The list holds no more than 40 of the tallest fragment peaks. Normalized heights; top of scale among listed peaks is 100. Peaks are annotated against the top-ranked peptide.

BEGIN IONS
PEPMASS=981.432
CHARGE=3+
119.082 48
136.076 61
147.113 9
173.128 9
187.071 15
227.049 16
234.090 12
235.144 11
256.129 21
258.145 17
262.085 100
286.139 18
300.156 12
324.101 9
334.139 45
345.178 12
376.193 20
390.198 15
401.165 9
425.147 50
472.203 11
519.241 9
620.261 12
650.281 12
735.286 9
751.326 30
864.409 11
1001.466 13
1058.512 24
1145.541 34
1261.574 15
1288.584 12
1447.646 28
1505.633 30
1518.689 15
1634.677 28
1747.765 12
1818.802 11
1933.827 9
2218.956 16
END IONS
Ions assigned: 147.113 [y1]; 390.198 [y3]; 519.241 [y4]; 650.281 [y5]; 751.326 [y6]; 864.409 [y7]; 1001.466 [y8]; 1288.584 [y11]; 1505.633 [y13]; 1634.677 [y14]; 1747.765 [y15]; 1818.802 [y16]; 1933.827 [y17]; 2218.956 [y20]; 262.085 [b2]; 425.147 [b3]; 258.145 [y2-H2O]; 234.090 [a2]; 187.071 [internal GE]; 286.139 [internal GEV]; 300.156 [internal IGE]; 324.101 [internal C(+57.02)Y]; 401.165 [internal GEVD]; 136.076 [Y immonium]
Possible peptides:
1. TC(+57.02)YVSIGEVDAIEGC(+57.02)GTEHLTMENEK - 99%
Modifications: carbamidomethylation on C2 and carbamidomethylation on C15; Monoisotopic mass: 2941.2780 Da; Explained intensity: 61%; Order not fixed by the main ion series: T1-C2, V4-I6, G7-V9, G14-C15, G16-E18, N24-E25

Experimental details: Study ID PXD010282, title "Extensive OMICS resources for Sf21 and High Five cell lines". Organisms in this study: Spodoptera frugiperda and Trichoplusia ni. Cleaved with trypsin. Note that fragments of known charge are reported as if singly charged.